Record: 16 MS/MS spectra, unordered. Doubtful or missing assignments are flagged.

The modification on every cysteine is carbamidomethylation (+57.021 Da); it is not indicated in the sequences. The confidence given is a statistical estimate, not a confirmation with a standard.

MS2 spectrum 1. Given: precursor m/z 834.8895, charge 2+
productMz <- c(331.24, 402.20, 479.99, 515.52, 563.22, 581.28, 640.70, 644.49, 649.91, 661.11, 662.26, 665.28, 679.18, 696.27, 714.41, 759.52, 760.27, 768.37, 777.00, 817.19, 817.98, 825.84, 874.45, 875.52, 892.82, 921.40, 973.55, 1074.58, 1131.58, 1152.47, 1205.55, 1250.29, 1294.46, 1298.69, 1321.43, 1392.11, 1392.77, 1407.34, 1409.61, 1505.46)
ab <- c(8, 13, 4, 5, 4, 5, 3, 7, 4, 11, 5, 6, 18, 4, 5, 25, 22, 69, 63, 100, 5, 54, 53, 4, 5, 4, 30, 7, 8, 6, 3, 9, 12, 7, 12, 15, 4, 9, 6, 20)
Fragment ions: 331.24 is y3, 402.20 is y4, 515.52 is y5, 644.49 is y6, 649.91 is y12^2, 665.28 is y13-H3PO4^2, 679.18 is b6-NH3, 696.27 is b6, 714.41 is y13^2, 759.52 is y7, 825.84 is prec-H2O^2, 874.45 is y8, 875.52 is y8 iso1, 973.55 is y9, 1074.58 is y10, 1131.58 is y11, 1298.69 is y12, 1321.43 is b12-NH3
Peptide call: QLES[Phospho]GTVDDELAALK 99%
Precursor mass error: -0.6 ppm
Precursor neutral mass: 1667.764 Da

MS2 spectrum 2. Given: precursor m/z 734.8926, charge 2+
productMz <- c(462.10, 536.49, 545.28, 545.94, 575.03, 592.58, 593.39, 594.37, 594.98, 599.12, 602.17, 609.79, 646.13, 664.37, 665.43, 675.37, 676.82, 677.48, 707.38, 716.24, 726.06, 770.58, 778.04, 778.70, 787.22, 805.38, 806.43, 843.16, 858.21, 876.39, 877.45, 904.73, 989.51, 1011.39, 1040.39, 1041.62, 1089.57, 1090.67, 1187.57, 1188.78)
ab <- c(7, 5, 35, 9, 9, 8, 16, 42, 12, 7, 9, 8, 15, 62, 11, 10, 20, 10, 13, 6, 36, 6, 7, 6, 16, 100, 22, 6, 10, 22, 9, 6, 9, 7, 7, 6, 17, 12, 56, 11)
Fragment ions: 545.28 is y11-H3PO4^2, 545.94 is y10^2, 593.39 is b6, 594.37 is y11^2, 664.37 is b7, 665.43 is b7 iso1, 707.38 is y7-H3PO4, 726.06 is prec-H2O^2, 805.38 is y7, 806.43 is y7 iso1, 876.39 is y8, 877.45 is y8 iso1, 989.51 is y9, 1089.57 is y11-H3PO4, 1187.57 is y11
Peptide call: APLPTLAPPLS[Phospho]PSK 75%; alternatively APLPTLAPPLSPS[Phospho]K 20%
Precursor neutral mass: 1467.771 Da

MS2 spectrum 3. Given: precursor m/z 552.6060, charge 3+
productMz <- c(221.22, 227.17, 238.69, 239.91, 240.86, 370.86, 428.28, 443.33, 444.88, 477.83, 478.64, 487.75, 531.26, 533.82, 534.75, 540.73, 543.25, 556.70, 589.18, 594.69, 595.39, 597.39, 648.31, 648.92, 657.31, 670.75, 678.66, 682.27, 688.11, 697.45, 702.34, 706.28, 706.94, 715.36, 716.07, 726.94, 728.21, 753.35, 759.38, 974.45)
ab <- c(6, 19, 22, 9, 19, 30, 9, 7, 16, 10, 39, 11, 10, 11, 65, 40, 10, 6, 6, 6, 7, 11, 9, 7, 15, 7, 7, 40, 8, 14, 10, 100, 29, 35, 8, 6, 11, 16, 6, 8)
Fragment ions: 227.17 is b2, 428.28 is y4, 443.33 is b10-H2O^2, 477.83 is y10^2, 478.64 is b11-H2O^2, 487.75 is b11^2, 531.26 is b12^2, 589.18 is b6, 595.39 is y5, 597.39 is y13-H2O^2, 670.75 is y14-H2O^2, 682.27 is y6, 702.34 is b7, 715.36 is y15^2, 753.35 is y7, 759.38 is b8, 974.45 is b11
Peptide call: LLAFSGLGGSASS[Phospho]PSPK 80%; alternatively LLAFSGLGGSASSPS[Phospho]PK 15%
Precursor neutral mass: 1654.796 Da

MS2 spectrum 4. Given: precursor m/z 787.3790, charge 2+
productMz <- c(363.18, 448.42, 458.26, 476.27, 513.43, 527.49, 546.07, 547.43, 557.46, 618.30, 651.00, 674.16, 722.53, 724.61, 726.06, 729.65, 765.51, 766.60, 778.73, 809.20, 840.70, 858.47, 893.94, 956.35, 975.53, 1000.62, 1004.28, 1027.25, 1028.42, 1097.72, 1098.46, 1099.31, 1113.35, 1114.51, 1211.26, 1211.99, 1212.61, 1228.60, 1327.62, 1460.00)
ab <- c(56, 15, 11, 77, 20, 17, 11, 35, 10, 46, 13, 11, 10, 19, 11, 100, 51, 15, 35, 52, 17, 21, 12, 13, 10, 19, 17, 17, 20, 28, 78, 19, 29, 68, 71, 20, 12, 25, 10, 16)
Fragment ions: 363.18 is y3, 458.26 is y4-H2O, 476.27 is y4, 547.43 is y5, 618.30 is y6, 674.16 is y13-H3PO4^2, 765.51 is y7, 766.60 is y7 iso1, 778.73 is prec-H2O^2, 809.20 is b7, 858.47 is b8-H3PO4, 956.35 is b8, 975.53 is y9-NH3, 1000.62 is b10-H3PO4, 1027.25 is b9, 1098.46 is b10, 1099.31 is b10 iso1, 1228.60 is b12-H3PO4
Peptide call: [Acetyl]-SLATS[Phospho]NIFAALDTK 45%; alternatively [Acetyl]-SLAT[Phospho]SNIFAALDTK 35%; alternatively [Acetyl]-S[Phospho]LATSNIFAALDTK 20%
Precursor neutral mass: 1572.743 Da

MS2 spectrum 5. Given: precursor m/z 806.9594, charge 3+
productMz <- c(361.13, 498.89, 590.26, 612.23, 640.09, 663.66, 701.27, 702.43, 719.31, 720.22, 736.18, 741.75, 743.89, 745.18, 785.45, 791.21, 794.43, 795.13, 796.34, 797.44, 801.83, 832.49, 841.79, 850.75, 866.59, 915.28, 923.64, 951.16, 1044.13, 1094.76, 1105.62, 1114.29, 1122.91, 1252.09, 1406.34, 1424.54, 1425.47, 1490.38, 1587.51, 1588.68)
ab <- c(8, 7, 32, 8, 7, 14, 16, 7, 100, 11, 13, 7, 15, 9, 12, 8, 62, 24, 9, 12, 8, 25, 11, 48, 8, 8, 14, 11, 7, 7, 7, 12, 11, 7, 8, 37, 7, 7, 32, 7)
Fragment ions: 361.13 is y3, 590.26 is y5, 612.23 is b5, 663.66 is b13-H3PO4^2, 701.27 is y6-H2O, 702.43 is y6-H2O iso1, 719.31 is y6, 720.22 is y6 iso1, 745.18 is b14-H3PO4^2, 785.45 is b14-H2O^2, 794.43 is b14^2, 801.83 is b15-H3PO4^2, 832.49 is y7, 841.79 is b15-H2O^2, 850.75 is b15^2, 866.59 is b16-H3PO4^2, 915.28 is b16^2, 923.64 is b17-H3PO4^2, 951.16 is b8, 1114.29 is b20-H2O^2 or b20-NH3^2, 1122.91 is b20^2, 1252.09 is b11, 1406.34 is b13-H2O, 1424.54 is b13, 1425.47 is b13 iso1, 1587.51 is b14, 1588.68 is b14 iso1
Peptide call: APS[Phospho]EFS[Phospho]GDGDEGDYIENDSVR 90%
Precursor mass error: -0.4 ppm
Precursor neutral mass: 2417.856 Da

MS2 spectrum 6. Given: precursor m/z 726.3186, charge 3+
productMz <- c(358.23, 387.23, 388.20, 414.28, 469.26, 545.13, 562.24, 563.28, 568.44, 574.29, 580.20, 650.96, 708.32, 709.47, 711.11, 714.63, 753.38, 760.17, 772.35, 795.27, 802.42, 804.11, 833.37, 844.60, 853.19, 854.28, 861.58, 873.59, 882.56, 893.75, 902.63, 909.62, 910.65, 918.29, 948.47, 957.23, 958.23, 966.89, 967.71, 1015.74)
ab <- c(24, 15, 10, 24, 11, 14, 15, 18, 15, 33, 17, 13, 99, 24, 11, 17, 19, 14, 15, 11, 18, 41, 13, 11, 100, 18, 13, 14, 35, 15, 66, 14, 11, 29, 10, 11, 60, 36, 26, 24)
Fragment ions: 358.23 is y3, 469.26 is y4-H2O, 574.29 is y5, 650.96 is y12^2, 711.11 is y14-H3PO4^2, 753.38 is b15-H3PO4^2, 760.17 is y14^2, 772.35 is y7-H2O, 802.42 is b15^2, 804.11 is y16-H3PO4^2, 853.19 is y16^2, 861.58 is b17-H3PO4^2, 902.63 is y17^2, 918.29 is y8 or y18-H3PO4^2, 948.47 is b9, 966.89 is y18^2 or b19-H3PO4^2, 1015.74 is y19^2 or b19^2
Peptide call: FPEVGEAFAS[Phospho]GSKTDSEPNK 40%; alternatively FPEVGEAFASGS[Phospho]KTDSEPNK 30%; alternatively FPEVGEAFASGSKT[Phospho]DSEPNK 25%
Precursor neutral mass: 2175.934 Da

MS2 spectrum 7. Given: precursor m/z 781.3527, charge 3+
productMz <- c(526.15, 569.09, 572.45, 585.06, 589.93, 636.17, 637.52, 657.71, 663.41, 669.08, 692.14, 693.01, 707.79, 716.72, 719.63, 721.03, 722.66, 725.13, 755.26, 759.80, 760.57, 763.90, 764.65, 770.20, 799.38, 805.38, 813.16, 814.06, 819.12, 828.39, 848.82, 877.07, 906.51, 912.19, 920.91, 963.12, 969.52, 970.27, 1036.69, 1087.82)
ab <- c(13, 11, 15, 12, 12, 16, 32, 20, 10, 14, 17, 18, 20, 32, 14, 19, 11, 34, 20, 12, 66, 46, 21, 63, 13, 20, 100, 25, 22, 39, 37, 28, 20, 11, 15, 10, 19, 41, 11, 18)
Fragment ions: 637.52 is y12^2, 721.03 is y13^2, 764.65 is y14^2, 799.38 is y16-H3PO4^2, 813.16 is y15^2, 848.82 is y16^2, 877.07 is y17^2, 906.51 is y9, 969.52 is y20^2
Peptide call: GLSM[Oxidation]GGAGAPSS[Phospho]PNRPSHAGANPR 80%; alternatively GLSM[Oxidation]GGAGAPS[Phospho]SPNRPSHAGANPR 5%
Precursor neutral mass: 2341.036 Da

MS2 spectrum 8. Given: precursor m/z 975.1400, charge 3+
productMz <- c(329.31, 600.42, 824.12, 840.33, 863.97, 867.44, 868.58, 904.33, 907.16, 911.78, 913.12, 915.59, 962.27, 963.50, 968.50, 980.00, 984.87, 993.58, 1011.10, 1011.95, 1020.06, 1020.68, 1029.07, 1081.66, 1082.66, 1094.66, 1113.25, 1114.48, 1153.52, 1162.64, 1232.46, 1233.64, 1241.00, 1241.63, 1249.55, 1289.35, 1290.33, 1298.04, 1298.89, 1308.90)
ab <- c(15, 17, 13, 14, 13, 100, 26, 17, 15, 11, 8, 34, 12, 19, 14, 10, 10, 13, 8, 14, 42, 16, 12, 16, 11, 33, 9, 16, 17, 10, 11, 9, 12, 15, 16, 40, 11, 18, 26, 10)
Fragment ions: 329.31 is y3, 600.42 is y6, 840.33 is b11-H3PO4, 867.44 is y9, 868.58 is y9 iso1, 913.12 is b19-H2O^2 or y28^3, 915.59 is y18^2, 968.50 is y10, 980.00 is b21-H3PO4^2, 993.58 is y19^2, 1020.06 is b21-H2O^2, 1081.66 is y11, 1082.66 is y11 iso1, 1094.66 is b12, 1113.25 is b23^2, 1114.48 is y22^2, 1162.64 is b24^2, 1241.63 is b26^2, 1249.55 is b27-H3PO4^2, 1289.35 is b27-H2O^2, 1298.04 is b28-H3PO4^2 or b27^2, 1308.90 is y13
Peptide call: ADSAGS[Phospho]GAAGLRPSAS[Phospho]VNLLTPAVSAIPGR 35%; alternatively ADSAGS[Phospho]GAAGLRPS[Phospho]ASVNLLTPAVSAIPGR 35%; alternatively ADS[Phospho]AGSGAAGLRPSAS[Phospho]VNLLTPAVSAIPGR 5%; alternatively ADS[Phospho]AGSGAAGLRPS[Phospho]ASVNLLTPAVSAIPGR 5%
Precursor neutral mass: 2922.398 Da

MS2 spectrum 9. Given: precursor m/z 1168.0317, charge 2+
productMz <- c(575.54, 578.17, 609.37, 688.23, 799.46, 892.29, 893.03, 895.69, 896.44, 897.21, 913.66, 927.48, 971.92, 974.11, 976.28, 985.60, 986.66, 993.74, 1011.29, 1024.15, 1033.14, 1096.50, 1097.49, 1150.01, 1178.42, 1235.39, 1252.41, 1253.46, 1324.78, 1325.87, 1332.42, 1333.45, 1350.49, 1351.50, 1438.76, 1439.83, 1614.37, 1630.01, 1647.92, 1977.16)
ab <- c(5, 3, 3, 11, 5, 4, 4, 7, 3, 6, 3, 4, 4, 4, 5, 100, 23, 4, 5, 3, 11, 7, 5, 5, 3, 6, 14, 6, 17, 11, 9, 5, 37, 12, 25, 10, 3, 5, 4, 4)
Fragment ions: 688.23 is y7, 799.46 is b8-H3PO4, 897.21 is b8, 976.28 is y18^2, 985.60 is y10, 986.66 is y10 iso1, 1011.29 is b9, 1033.14 is y20-H3PO4^2, 1096.50 is y11-H2O, 1252.41 is b12-H3PO4, 1253.46 is b12-H3PO4 iso1, 1324.78 is y13, 1325.87 is y13 iso1, 1332.42 is b12-H2O, 1350.49 is b12, 1351.50 is b12 iso1, 1438.76 is y14, 1439.83 is y14 iso1, 1647.92 is b15
Peptide call: GDPDS[Phospho]PTFNPLEPSILSGAGQR 90%
Precursor mass error: -1.7 ppm
Precursor neutral mass: 2334.049 Da

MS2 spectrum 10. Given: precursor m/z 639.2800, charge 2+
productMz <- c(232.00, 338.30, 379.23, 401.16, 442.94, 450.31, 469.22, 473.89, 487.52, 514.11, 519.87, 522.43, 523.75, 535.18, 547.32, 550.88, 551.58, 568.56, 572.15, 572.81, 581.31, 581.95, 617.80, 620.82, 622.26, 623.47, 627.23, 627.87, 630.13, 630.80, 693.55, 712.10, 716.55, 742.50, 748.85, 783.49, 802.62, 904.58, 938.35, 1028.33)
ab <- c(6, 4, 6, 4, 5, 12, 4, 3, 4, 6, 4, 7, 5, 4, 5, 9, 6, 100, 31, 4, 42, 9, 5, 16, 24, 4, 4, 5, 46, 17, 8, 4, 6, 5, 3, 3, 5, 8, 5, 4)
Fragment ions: 232.00 is y2, 379.23 is y3, 450.31 is y4, 622.26 is y6, 630.13 is prec-H2O^2, 693.55 is y7, 938.35 is y10, 1028.33 is b11-H2O
Peptide call: TS[Phospho]ASGTAATAFGR 50%; alternatively T[Phospho]SASGTAATAFGR 40%; alternatively TSAS[Phospho]GTAATAFGR 5%
Precursor neutral mass: 1276.545 Da

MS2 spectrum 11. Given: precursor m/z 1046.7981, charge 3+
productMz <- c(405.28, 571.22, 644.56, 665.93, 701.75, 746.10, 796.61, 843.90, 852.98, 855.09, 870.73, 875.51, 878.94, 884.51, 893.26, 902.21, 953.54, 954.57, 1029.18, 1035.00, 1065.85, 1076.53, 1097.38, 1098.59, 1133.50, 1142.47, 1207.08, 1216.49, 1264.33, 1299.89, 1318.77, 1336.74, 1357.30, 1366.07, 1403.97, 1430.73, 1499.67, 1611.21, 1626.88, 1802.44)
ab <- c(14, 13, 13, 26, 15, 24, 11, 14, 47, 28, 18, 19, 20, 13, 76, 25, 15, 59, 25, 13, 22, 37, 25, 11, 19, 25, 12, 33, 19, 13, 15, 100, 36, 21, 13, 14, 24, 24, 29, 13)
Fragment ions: 746.10 is b15-H3PO4^2, 796.61 is b16-H3PO4^2, 852.98 is b17-H3PO4^2, 855.09 is y7, 893.26 is b17-H2O^2, 902.21 is b17^2, 1097.38 is y9, 1133.50 is b22-H2O^2, 1142.47 is b22^2, 1207.08 is b23-H2O^2, 1216.49 is b23^2, 1336.74 is y12, 1357.30 is b26-H2O^2, 1366.07 is b26^2, 1430.73 is b27-H2O^2, 1802.44 is b17
Peptide call: M[Oxidation]GS[Phospho]LGLGQTLDSM[Oxidation]GQTLPAANQFGDQFEL 30%; alternatively M[Oxidation]GSLGLGQTLDS[Phospho]M[Oxidation]GQTLPAANQFGDQFEL 15%; alternatively M[Oxidation]GSLGLGQT[Phospho]LDSM[Oxidation]GQTLPAANQFGDQFEL 15%
Precursor neutral mass: 3137.372 Da

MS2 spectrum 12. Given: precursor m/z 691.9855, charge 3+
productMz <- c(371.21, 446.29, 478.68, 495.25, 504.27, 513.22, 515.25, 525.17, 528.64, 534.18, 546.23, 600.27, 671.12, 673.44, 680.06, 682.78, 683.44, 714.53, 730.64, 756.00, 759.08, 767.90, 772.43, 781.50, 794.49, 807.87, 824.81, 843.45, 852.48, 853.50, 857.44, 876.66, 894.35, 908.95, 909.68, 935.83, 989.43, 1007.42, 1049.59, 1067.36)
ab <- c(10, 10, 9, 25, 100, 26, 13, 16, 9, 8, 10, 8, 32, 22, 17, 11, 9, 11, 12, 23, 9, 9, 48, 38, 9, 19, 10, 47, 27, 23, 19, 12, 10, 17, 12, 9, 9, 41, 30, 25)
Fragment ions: 371.21 is b4, 495.25 is b6-H2O, 504.27 is y9^2, 513.22 is b6, 534.18 is b11^2, 546.23 is y4, 671.12 is b8, 756.00 is b16-H2O^2, 767.90 is y15-H3PO4^2, 772.43 is y14-H2O^2, 781.50 is y14^2, 843.45 is y16-H2O^2, 852.48 is y16^2, 857.44 is b9, 908.95 is y17^2, 989.43 is y9-H2O, 1007.42 is y9, 1067.36 is b11
Peptide call: DAALAAGTWPLPGYGSGS[Phospho]FR 60%; alternatively DAALAAGTWPLPGYGS[Phospho]GSFR 30%
Precursor neutral mass: 2072.935 Da

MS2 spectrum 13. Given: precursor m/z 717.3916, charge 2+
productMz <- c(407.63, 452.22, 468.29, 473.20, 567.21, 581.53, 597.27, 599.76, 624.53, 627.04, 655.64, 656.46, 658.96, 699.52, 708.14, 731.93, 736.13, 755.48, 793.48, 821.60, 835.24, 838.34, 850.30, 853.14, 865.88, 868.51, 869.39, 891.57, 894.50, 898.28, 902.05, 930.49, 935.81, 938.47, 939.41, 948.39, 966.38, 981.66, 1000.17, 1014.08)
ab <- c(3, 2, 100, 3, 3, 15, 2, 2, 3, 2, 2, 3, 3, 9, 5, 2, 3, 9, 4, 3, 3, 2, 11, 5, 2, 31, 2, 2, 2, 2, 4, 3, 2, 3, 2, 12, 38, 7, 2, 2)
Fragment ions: 468.29 is y4, 581.53 is y5, 624.53 is y11^2, 656.46 is b7-H3PO4, 755.48 is b8-H3PO4, 793.48 is y7, 835.24 is b8-H2O, 868.51 is b9-H3PO4, 869.39 is b9-H3PO4 iso1, 894.50 is y8, 938.47 is a9, 948.39 is b9-H2O, 966.38 is b9, 981.66 is y9
Peptide call: SVS[Phospho]VSTIVIPPVR 65%; alternatively S[Phospho]VSVSTIVIPPVR 30%
Precursor neutral mass: 1432.769 Da

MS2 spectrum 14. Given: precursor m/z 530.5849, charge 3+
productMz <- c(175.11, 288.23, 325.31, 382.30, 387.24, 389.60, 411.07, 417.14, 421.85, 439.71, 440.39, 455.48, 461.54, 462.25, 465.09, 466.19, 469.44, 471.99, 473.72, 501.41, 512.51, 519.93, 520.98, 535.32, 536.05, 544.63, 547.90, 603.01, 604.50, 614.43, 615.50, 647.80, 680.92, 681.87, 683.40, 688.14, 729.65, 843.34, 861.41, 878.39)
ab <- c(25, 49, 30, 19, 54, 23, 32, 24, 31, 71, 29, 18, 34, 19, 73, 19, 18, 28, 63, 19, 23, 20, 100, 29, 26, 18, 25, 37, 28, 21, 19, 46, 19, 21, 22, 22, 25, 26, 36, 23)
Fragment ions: 175.11 is y1, 288.23 is y2, 325.31 is b7-H3PO4^2, 382.30 is b8-H3PO4^2, 387.24 is y3, 439.71 is b9-H3PO4^2, 501.41 is y4, 535.32 is b6-H3PO4, 547.90 is y9^2, 603.01 is b12-H3PO4^2, 604.50 is y10^2, 614.43 is y5, 647.80 is y11^2, 683.40 is y12^2, 729.65 is y6, 843.34 is y7 or b8-H2O, 861.41 is b8, 878.39 is b9-H3PO4
Peptide call: GS[Phospho]ASLHNNDINVLR 95%
Precursor mass error: -1.9 ppm
Precursor neutral mass: 1588.733 Da

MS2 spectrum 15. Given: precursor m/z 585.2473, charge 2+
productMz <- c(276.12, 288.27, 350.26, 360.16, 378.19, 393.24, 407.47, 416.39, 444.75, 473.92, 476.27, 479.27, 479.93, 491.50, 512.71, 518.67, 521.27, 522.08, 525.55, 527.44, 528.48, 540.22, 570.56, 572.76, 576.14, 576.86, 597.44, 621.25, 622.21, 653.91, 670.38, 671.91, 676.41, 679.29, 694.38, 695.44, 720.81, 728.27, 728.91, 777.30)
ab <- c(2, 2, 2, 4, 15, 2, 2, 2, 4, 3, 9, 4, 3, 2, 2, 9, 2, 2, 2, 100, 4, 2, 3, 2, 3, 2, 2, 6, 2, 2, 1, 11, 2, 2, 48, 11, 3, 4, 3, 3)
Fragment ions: 378.19 is b5-H3PO4, 444.75 is y8^2, 476.27 is b5, 479.27 is y9-H3PO4^2, 676.41 is y6-H2O, 679.29 is b8-H3PO4, 694.38 is y6, 695.44 is y6 iso1, 777.30 is b8
Peptide call: GGS[Phospho]GHPGFFAR 99%
Precursor mass error: -1.2 ppm
Precursor neutral mass: 1168.480 Da

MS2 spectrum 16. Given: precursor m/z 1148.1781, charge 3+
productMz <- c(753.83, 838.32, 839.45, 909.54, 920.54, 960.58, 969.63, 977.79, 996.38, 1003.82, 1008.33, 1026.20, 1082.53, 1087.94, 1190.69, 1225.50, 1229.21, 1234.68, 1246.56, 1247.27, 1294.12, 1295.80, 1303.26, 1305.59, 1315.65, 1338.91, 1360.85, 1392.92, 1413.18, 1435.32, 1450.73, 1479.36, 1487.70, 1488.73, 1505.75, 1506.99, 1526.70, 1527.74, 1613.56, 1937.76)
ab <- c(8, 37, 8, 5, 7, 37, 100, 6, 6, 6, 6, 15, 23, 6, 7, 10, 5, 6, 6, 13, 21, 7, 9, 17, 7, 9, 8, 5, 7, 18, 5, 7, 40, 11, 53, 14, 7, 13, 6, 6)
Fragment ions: 838.32 is y8, 839.45 is y8 iso1, 909.54 is y9, 920.54 is y19-H3PO4^2, 960.58 is y19-H2O^2, 969.63 is y19^2, 996.38 is y10, 1026.20 is y20^2, 1225.50 is y12, 1294.12 is b25-H2O^2, 1303.26 is b25^2, 1305.59 is b12, 1435.32 is b27^2, 1479.36 is y28^2, 1487.70 is b14-H2O or y29-H3PO4^2, 1505.75 is b14, 1526.70 is y15, 1613.56 is b31^2, 1937.76 is y19
Peptide call: VGTLDYM[Oxidation]APEVLSIPANEDADTQSAPS[Phospho]PSDGAK 75%; alternatively VGTLDYM[Oxidation]APEVLSIPANEDADTQSAPSPS[Phospho]DGAK 10%
Precursor neutral mass: 3441.512 Da

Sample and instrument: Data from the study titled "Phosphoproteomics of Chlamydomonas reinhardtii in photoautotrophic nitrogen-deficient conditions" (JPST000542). Enzyme: trypsin. MS/MS acquired on LTQ Orbitrap. Fragment tolerance: 0.5 m/z.